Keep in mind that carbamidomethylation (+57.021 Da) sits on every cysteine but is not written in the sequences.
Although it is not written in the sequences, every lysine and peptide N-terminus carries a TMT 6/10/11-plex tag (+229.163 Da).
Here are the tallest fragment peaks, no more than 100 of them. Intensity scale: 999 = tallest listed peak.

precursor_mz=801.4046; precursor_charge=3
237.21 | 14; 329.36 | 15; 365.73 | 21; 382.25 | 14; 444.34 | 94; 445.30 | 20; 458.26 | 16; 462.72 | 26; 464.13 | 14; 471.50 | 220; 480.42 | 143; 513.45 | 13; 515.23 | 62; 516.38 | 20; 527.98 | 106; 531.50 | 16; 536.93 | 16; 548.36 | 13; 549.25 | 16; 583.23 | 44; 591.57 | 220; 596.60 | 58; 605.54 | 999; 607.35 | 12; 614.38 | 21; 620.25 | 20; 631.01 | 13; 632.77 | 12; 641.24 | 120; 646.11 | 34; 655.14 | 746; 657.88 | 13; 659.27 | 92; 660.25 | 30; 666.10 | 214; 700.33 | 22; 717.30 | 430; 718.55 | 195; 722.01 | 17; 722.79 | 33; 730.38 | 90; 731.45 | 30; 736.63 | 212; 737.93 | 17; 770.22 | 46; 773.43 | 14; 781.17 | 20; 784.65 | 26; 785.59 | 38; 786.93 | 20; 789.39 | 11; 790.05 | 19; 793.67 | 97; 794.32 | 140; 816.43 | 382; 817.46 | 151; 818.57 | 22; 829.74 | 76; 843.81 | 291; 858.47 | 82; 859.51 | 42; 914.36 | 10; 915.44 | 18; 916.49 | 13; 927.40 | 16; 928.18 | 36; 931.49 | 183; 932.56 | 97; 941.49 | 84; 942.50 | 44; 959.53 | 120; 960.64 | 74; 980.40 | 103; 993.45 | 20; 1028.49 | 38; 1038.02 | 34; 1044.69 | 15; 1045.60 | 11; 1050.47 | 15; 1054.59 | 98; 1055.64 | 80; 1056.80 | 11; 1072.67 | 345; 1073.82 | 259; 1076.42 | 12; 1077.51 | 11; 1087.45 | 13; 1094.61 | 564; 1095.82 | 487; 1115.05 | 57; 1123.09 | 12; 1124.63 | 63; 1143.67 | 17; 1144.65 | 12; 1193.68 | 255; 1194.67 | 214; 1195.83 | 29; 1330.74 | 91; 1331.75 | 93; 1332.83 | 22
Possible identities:
1. VDSQAQTLHVYDVPAMNER | 99%
PTMs: only the fixed ones
Chemical formula: C100[13C]4H165N28[15N]O34S
Calculated monoisotopic mass: 2401.1899 Da
Backbone bonds with an ion: 12 of 18
Protein's organism: Paratrimastix pyriformis
Observed mass: 2401.192 Da
Order not fixed by the main ion series: V1-D2, S3-Q4, A15-R19
Ion assignments:
444.34  b2
445.30  b2 iso1
480.42  b7^2
605.54  b9^2
620.25  y5
655.14  b10^2
659.27  b4
660.25  b4 iso1
666.10  y11^2
700.33  y6-NH3
717.30  y6
730.38  b5
731.45  b5 iso1
736.63  b11^2
794.32  b12^2
816.43  y7
817.46  y7 iso1
843.81  b13^2
858.47  b6
859.51  b6 iso1
931.49  y8
932.56  y8 iso1
941.49  b7-H2O
959.53  b7
960.64  b7 iso1
980.40  y17^2
1028.49  y18-H2O^2
1054.59  b8-H2O
1072.67  b8
1073.82  b8 iso1
1094.61  y9
1193.68  y10
1194.67  y10 iso1
1330.74  y11
1331.75  y11 iso1

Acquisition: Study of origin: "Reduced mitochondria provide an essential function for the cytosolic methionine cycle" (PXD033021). Sample: Paratrimastix pyriformis. Proteins were digested with trypsin. Spectra from Orbitrap Fusion, fragmentation method CID. MS2 resolution: low (0.5 m/z tolerance).